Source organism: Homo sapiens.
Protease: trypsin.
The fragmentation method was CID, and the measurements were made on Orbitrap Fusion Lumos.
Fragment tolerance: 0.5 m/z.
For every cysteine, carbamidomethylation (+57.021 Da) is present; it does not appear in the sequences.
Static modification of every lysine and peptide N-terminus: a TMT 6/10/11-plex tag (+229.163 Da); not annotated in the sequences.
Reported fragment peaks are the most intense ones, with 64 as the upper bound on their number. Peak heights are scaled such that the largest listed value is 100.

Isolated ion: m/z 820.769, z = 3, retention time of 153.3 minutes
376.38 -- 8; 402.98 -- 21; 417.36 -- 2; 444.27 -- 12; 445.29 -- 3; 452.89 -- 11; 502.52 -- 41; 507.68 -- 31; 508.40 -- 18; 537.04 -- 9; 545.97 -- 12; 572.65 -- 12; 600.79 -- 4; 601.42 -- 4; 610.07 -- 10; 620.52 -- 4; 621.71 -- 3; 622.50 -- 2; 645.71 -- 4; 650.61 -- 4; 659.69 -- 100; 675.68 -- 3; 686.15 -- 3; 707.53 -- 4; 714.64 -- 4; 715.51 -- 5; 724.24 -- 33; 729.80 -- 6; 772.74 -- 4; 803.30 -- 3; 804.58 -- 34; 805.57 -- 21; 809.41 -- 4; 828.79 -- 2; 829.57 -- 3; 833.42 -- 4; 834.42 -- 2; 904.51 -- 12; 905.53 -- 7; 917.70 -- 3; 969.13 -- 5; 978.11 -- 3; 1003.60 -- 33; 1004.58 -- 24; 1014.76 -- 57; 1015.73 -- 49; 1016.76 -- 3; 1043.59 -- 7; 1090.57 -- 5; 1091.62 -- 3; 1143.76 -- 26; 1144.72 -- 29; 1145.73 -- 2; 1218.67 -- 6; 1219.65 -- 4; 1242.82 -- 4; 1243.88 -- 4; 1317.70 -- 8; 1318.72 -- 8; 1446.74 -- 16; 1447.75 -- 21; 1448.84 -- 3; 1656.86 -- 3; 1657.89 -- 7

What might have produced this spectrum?
QGCEEAVSQVEPLPSLMK, near certain

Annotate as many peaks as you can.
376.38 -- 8 y1; 402.98 -- 21 y5++; 417.36 -- 2 n/a; 444.27 -- 12 n/a; 445.29 -- 3 n/a; 452.89 -- 11 b6++; 502.52 -- 41 b7++; 507.68 -- 31 n/a; 508.40 -- 18 n/a; 537.04 -- 9 n/a; 545.97 -- 12 b8++; 572.65 -- 12 y8++; 600.79 -- 4 n/a; 601.42 -- 4 n/a; 610.07 -- 10 b9++; 620.52 -- 4 y3; 621.71 -- 3 n/a; 622.50 -- 2 n/a; 645.71 -- 4 n/a; 650.61 -- 4 n/a; 659.69 -- 100 b10++; 675.68 -- 3 n/a; 686.15 -- 3 y10++; 707.53 -- 4 y4; 714.64 -- 4 n/a; 715.51 -- 5 n/a; 724.24 -- 33 b11++; 729.80 -- 6 y11++; 772.74 -- 4 n/a; 803.30 -- 3 n/a; 804.58 -- 34 y5; 805.57 -- 21 y5 isotope; 809.41 -- 4 n/a; 828.79 -- 2 n/a; 829.57 -- 3 n/a; 833.42 -- 4 b5; 834.42 -- 2 b5 isotope; 904.51 -- 12 b6; 905.53 -- 7 b6 isotope; 917.70 -- 3 y6; 969.13 -- 5 n/a; 978.11 -- 3 n/a; 1003.60 -- 33 b7; 1004.58 -- 24 b7 isotope; 1014.76 -- 57 y7; 1015.73 -- 49 n/a; 1016.76 -- 3 n/a; 1043.59 -- 7 n/a; 1090.57 -- 5 b8; 1091.62 -- 3 b8 isotope; 1143.76 -- 26 y8; 1144.72 -- 29 n/a; 1145.73 -- 2 n/a; 1218.67 -- 6 b9; 1219.65 -- 4 b9 isotope; 1242.82 -- 4 y9; 1243.88 -- 4 y9 isotope; 1317.70 -- 8 b10; 1318.72 -- 8 n/a; 1446.74 -- 16 b11; 1447.75 -- 21 n/a; 1448.84 -- 3 n/a; 1656.86 -- 3 b13; 1657.89 -- 7 n/a

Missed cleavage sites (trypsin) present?
The peptide contains none.